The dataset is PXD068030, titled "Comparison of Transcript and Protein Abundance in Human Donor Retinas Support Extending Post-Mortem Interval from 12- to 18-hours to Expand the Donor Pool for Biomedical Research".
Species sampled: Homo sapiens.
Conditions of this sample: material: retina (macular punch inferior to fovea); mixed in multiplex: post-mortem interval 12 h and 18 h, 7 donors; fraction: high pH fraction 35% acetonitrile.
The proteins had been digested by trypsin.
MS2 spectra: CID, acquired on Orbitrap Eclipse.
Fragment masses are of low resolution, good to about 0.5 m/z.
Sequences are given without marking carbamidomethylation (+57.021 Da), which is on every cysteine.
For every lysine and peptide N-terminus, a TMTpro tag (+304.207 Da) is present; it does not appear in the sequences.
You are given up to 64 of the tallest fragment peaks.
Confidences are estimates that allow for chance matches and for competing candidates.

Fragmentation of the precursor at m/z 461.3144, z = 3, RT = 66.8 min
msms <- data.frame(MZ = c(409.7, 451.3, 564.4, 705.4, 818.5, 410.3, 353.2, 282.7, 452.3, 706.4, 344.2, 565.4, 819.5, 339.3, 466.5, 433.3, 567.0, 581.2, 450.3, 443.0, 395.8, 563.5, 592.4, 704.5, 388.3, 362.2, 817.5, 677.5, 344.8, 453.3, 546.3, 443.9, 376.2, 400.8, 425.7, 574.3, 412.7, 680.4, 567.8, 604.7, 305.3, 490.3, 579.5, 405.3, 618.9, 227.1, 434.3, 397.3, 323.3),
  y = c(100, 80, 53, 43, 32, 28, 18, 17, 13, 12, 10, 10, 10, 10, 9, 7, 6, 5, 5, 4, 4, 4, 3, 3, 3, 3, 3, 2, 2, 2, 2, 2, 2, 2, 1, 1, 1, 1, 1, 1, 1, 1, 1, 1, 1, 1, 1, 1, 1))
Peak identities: 451.3 -> y1+; 564.4 -> y2+; 282.7 -> y2++; 677.5 -> y3+; 339.3 -> y3++; 395.8 -> y4++; 592.4 -> b3+; 705.4 -> b4+; 353.2 -> b4++; 818.5 -> b5+; 409.7 -> b5++; 466.5 -> b6++; 433.3 -> y1-H2O+; 344.2 -> b4-H2O++; 434.3 -> y1-H2O+ isotope; 565.4 -> y2+ isotope; 706.4 -> b4+ isotope; 819.5 -> b5+ isotope
Call: SSLIIIK (0.60); SSLIILK (0.10); SSILIIK (0.10); SVTLLIK (0.10)
Neutral mass: 1380.921 Da